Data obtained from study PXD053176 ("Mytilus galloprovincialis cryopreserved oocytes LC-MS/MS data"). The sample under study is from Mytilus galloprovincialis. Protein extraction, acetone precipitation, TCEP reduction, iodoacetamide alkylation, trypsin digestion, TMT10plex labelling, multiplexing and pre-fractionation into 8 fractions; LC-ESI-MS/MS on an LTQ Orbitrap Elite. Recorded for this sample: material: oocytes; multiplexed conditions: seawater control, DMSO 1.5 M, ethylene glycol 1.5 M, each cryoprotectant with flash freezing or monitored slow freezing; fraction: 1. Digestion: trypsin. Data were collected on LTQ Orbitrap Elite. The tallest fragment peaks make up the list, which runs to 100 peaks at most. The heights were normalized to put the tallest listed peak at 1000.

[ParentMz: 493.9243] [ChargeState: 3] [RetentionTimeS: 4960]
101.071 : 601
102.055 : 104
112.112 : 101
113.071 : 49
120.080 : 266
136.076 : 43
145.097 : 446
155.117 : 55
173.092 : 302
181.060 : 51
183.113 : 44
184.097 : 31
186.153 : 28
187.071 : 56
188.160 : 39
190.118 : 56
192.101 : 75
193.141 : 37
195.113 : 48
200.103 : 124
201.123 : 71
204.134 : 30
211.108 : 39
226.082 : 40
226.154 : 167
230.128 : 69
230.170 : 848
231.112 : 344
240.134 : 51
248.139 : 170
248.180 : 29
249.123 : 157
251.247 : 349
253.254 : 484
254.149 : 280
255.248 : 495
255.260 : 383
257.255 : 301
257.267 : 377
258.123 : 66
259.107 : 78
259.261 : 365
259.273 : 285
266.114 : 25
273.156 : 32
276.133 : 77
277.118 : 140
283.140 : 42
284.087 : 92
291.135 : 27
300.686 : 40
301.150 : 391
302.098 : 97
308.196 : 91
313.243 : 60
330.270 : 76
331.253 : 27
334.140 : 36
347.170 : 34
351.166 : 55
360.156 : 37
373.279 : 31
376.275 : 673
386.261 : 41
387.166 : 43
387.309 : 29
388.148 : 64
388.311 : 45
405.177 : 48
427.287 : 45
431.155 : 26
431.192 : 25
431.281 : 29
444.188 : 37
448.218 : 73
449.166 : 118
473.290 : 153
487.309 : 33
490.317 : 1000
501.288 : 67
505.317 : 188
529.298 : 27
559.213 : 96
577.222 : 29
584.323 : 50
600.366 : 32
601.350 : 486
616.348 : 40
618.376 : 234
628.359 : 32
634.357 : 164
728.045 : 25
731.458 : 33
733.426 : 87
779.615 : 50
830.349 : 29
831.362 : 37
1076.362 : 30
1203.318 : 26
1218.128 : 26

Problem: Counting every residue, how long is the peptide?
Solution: Its length is 11 residues.

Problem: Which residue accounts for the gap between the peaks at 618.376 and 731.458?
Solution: The step is 113.082; leucine or isoleucine (L/I) has residue mass 113.084 and matches it.

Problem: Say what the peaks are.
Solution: {"376.275": "y1", "490.317": "y2", "618.376": "y3", "731.458": "y4", "173.092": "b2", "301.150": "b3", "448.218": "b4", "473.290": "y2-NH3", "600.366": "y3-H2O", "601.350": "y3-NH3", "283.140": "b3-H2O", "431.192": "b4-NH3", "145.097": "a2", "273.156": "a3", "284.087": "EGD-H2O internal", "302.098": "EGD internal", "334.140": "FEG internal", "347.170": "AQF internal", "387.166": "QFE-H2O internal", "405.177": "QFE internal", "449.166": "FEGD internal", "101.071": "imm(Q)", "102.055": "imm(E)", "120.080": "imm(F)", "230.170": "whole tag"}

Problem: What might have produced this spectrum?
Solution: TAQFEGDLQNK(+229.16)
Confidence in the match: firm, 99%